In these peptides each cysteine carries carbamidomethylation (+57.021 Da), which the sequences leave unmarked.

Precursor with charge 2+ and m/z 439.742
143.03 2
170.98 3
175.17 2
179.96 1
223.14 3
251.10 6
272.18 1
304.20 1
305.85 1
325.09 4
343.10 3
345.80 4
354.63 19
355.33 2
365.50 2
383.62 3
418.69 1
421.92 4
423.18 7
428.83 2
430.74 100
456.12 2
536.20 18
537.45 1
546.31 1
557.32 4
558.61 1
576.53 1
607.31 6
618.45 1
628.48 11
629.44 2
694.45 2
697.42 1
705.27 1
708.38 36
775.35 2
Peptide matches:
1. AVTAIM[Oxidation]TR: 0.99
Modified residues: oxidation on M6
Elemental formula: C36H67N11O12S
Explained intensity: 77%
Backbone bonds with an ion: 4 of 7
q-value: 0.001
Measured neutral mass: 877.469 Da
Residues whose order the peaks leave open: A1-V2, M6-R8
Annotated peaks:
143.03 2 unassigned
170.98 3 b2
175.17 2 unassigned
179.96 1 unassigned
223.14 3 unassigned
251.10 6 unassigned
272.18 1 unassigned
304.20 1 unassigned
305.85 1 unassigned
325.09 4 b4-H2O
343.10 3 b4
345.80 4 y6-H2O(2+)
354.63 19 y6(2+)
355.33 2 unassigned
365.50 2 unassigned
383.62 3 unassigned
418.69 1 unassigned
421.92 4 unassigned
423.18 7 y3
428.83 2 unassigned
430.74 100 precursor-H2O(2+)
456.12 2 b5
536.20 18 y4
537.45 1 unassigned
546.31 1 unassigned
557.32 4 unassigned
558.61 1 unassigned
576.53 1 unassigned
607.31 6 y5
618.45 1 unassigned
628.48 11 unassigned
629.44 2 unassigned
694.45 2 unassigned
697.42 1 unassigned
705.27 1 unassigned
708.38 36 y6
775.35 2 unassigned

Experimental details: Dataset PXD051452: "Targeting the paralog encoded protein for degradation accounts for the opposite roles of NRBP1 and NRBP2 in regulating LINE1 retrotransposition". Source organism: Homo sapiens. Recorded for this sample: strain: MCF-7; material: cells; extract: immunoprecipitate, in-gel trypsin digest. The digest was prepared with trypsin. Fragment tolerance: 0.5 m/z.